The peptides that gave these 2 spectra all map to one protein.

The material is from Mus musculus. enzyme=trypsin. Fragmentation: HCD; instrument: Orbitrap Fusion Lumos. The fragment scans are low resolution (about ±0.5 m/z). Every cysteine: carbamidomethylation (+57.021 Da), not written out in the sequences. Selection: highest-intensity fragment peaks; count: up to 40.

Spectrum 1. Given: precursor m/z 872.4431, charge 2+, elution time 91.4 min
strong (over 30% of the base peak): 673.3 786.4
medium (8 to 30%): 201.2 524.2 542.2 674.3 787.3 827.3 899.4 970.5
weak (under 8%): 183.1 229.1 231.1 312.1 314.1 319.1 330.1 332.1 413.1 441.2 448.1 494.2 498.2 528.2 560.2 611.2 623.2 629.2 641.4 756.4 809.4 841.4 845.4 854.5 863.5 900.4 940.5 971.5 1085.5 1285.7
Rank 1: EVTETVDALLPQEGSR (confident)
Interpreted peaks: y6 at 673.3, y7 at 786.4, y6 iso1 at 674.3, y8 at 899.4, y7 iso1 at 787.3, b5-18 at 542.2, b8-18 at 827.3, y9 at 970.5, a2 at 201.2, y8 iso1 at 900.4, b5 at 560.2, b6-18 at 641.4, b8 at 845.4, b4-18 at 441.2, y10 at 1085.5, b9-18 at 940.5, b3-18 at 312.1, precursor-18^2+ at 863.5, b2 at 229.1, y3 at 319.1, y9 iso1 at 971.5, y12 at 1285.7, b7-18 at 756.4, b3 at 330.1, y4 at 448.1

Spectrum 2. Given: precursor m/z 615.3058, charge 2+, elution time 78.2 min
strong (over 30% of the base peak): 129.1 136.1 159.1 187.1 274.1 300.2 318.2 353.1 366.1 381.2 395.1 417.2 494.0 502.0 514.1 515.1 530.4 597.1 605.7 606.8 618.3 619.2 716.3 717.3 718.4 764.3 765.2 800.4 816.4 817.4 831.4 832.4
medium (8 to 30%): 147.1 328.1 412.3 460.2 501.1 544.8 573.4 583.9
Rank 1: [Gln->pyro-Glu]-QESADVSLVGNK (confident)
Interpreted peaks: y7 at 716.3, b5 at 514.1, y3 at 318.2, y8 at 831.4, y4 at 417.2, y1-18 at 129.1, b5 iso1 at 515.1, b4-18 at 381.2, y8 iso1 at 832.4, y5 at 530.4, a3 or y3-18 at 300.2, b3 at 328.1, y1 at 147.1

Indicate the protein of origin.
Histone acetyltransferase KAT6B (Kat6b, Q8BRB7).